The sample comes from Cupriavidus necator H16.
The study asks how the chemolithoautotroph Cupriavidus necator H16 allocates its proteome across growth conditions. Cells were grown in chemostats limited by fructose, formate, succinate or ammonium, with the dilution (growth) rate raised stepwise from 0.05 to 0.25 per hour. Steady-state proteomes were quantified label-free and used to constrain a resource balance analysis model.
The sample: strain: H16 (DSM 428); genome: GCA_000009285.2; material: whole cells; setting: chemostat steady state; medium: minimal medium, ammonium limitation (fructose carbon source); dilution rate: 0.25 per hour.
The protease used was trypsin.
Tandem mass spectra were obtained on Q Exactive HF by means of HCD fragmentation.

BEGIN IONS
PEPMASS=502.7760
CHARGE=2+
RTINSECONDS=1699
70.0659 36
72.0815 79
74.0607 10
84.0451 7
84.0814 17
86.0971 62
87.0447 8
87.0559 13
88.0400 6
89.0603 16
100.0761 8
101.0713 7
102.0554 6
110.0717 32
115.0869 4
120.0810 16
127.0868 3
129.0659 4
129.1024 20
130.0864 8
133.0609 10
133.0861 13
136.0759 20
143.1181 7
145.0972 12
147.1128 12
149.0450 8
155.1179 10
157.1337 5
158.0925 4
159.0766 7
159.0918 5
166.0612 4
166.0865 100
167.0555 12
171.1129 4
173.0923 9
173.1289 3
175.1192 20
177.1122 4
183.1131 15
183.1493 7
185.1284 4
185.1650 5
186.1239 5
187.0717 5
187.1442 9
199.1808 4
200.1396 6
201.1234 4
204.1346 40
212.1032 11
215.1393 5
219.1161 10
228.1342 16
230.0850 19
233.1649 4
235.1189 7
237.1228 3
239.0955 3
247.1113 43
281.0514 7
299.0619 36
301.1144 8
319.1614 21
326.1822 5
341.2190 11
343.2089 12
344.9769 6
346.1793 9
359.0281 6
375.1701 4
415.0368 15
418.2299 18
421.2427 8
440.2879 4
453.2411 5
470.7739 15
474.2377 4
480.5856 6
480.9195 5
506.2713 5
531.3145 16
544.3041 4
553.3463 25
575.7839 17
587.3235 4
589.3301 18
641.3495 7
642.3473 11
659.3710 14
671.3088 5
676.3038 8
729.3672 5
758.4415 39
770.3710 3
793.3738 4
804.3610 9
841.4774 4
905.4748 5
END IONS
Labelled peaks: 72.08 imm(V); 84.05 imm(Q-NH3); 84.08 imm(K-NH3); 86.10 imm(L/I); 88.04 imm(D); 101.07 imm(Q); 129.10 y1-H2O; 130.09 y1-NH3; 147.11 y1; 183.11 b2-CH4SO; 186.12 y2-H2O; 204.13 y2; 219.12 a2; 247.11 b2; 319.16 y3; 341.22 int VQI; 346.18 b3; 375.17 int M(ox)VQ; 418.23 y4; 421.24 y8-CH4SO++; 440.29 int VQIV; 453.24 y8++; 470.77 p-CH4SO++; 474.24 b4; 531.31 y5; 587.32 b5; 642.35 y6-NH3; 659.37 y6; 758.44 y7; 841.48 y8-CH4SO; 905.47 y8
Assignment: VM(ox)VQIVDGK (near certain, 99%)
Mods: oxidation on M2
Intensity explained: 42%
Bond coverage: 8 of 8
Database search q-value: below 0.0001
Species: Cupriavidus necator
Observed mass: 1003.537 Da
Probable second peptide in the scan: RDAAFDAGM(ox)PIPAR (3+, m/z 501.92): 175.12 y1; 343.21 y3; 553.35 y5; 676.30 b6; 804.36 b8